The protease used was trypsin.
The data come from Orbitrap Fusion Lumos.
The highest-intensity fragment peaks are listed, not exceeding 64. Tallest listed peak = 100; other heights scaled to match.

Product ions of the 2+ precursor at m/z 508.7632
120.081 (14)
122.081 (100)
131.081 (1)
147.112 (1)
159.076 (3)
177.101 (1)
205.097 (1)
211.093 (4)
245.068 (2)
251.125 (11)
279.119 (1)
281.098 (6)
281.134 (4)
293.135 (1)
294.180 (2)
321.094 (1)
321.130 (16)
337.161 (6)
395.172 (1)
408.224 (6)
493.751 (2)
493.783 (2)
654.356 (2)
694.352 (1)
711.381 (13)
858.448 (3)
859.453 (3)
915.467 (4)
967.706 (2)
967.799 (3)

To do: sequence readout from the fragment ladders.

For precursor m/z 508.7632 and charge 2+: neutral mass 1015.512 Da.

y series, read from the C-terminus, starting from water plus a proton (19.018):
y1 147.112: +128.094 = K
y2 294.180: +147.068 = F
y3 408.224: +114.044 = N
y5 654.356: +246.132 = a gap (could be F + V, in either order)
y6 711.381: +57.025 = G
y7 858.448: +147.067 = F
y8 915.467: +57.019 = G
Last y -> MH+ (whole peptide): 101.05 = T

Partial sequence: TGFG[gap 246.132]NFK.

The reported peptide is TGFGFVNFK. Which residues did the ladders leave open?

246.132 Da is FV, whose residues add up to 246.137.
Its calculated mass is 1015.513 Da, and the precursor gives 1015.512.

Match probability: 0.99
Marked peaks:
| m/z | ion |
|---|---|
| 147.112 | y1 +K |
| 294.180 | y2 +F |
| 408.224 | y3 +N |
| 654.356 | y5 +FV |
| 711.381 | y6 +G |
| 858.448 | y7 +F |
| 915.467 | y8 +G |
| 159.076 | b2 +TG |
| 694.352 | y6-NH3 |
| 131.081 | a2 |
| 120.081 | immonium F |
| 859.453 | y7 iso1 |